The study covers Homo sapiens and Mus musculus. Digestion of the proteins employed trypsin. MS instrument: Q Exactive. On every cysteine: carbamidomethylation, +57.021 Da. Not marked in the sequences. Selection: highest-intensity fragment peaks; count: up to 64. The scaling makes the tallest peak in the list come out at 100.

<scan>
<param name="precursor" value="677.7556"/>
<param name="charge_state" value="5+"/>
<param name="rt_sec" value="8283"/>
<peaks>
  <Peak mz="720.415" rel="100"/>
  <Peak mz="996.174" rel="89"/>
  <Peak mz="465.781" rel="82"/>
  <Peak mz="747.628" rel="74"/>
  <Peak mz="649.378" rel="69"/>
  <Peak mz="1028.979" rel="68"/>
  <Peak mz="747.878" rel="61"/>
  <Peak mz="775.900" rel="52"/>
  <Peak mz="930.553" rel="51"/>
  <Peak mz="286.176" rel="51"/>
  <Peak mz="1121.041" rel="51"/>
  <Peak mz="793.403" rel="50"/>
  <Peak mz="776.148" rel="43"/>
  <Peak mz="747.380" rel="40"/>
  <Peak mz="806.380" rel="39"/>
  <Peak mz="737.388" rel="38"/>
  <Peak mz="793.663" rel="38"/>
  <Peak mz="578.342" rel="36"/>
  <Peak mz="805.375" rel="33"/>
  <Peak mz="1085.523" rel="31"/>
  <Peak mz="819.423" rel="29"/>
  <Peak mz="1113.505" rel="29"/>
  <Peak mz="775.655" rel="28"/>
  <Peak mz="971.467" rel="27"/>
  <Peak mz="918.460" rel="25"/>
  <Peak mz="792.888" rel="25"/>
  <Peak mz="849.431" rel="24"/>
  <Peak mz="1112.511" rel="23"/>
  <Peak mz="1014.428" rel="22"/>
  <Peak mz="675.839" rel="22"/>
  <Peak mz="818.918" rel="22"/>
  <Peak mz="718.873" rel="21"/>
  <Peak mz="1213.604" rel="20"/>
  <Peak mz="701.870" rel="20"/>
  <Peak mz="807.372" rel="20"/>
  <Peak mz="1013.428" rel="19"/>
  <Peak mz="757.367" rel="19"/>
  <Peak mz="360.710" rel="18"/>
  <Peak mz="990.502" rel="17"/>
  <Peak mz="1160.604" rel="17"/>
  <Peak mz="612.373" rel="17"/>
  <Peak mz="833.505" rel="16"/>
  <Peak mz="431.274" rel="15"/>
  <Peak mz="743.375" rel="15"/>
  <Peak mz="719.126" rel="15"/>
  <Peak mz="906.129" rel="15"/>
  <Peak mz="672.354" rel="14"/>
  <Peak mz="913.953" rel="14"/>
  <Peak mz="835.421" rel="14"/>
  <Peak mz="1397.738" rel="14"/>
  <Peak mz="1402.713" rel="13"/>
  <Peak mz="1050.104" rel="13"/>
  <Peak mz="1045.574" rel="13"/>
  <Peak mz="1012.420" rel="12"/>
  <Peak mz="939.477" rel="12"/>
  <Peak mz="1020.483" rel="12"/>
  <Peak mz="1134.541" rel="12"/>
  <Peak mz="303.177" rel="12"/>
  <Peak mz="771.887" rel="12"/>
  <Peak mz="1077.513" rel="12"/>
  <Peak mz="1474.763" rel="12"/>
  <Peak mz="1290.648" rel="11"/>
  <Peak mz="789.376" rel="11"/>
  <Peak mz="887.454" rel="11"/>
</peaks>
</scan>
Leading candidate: TIALN[Deamidated]GVEDVRTVLEHYALEDDPLAAFKQR (prob. 0.80)
Neutral mass: 3383.742 Da
Ion assignments:
286.176	b3
303.177	y2
360.710	y6^2
431.274	y3
465.781	y8^2
578.342	y4
649.378	y5
701.870	y12^2
720.415	y6
737.388	y13^2
818.918	y14^2
819.423	y14^2 13C
833.505	y7
887.454	y15^2
930.553	y8
996.174	y26^3
1045.574	y9
1160.604	y10
1402.713	y12